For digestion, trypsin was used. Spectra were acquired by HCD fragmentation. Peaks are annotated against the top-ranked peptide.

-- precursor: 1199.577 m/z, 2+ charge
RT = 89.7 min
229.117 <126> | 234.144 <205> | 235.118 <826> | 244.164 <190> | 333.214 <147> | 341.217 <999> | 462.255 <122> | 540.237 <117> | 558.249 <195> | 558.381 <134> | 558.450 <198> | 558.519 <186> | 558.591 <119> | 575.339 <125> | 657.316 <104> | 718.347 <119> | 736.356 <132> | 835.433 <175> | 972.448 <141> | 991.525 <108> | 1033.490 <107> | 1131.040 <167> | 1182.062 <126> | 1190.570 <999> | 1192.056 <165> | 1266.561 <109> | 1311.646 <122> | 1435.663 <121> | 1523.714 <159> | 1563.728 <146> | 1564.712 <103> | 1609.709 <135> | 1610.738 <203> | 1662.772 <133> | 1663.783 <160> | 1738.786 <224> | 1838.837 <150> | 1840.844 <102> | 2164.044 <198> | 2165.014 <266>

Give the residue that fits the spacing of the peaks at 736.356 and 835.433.
Subtraction gives 99.077, which matches the residue mass of valine (V) (99.068).

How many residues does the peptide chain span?
A total of 21 residues.

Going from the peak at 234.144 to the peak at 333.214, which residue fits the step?
Gap of 99.070 observed, consistent with residue mass 99.068 for valine (V).

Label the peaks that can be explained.
234.144 y2; 333.214 y3; 462.255 y4; 575.339 y5; 1033.490 y9; 1435.663 y12; 718.347 y12++; 1563.728 y13; 1662.772 y14; 2164.044 y19; 1131.040 y20++; 235.118 b2; 736.356 b7; 835.433 b8; 1609.709 b14; 2165.014 b19; 1190.570 prec-H2O++; 229.117 internal-VE; 1663.783 y14 iso1

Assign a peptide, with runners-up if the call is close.
HPSVESVVQC[Carbamidomethyl]EIDEDVIQ[Deamidated]VSK (99%)

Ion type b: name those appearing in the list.
b2, b7, b8, b14 and b19.

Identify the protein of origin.
Spermidine synthase (SRM, P19623), residues 114 to 134.

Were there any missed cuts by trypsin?
No site was missed.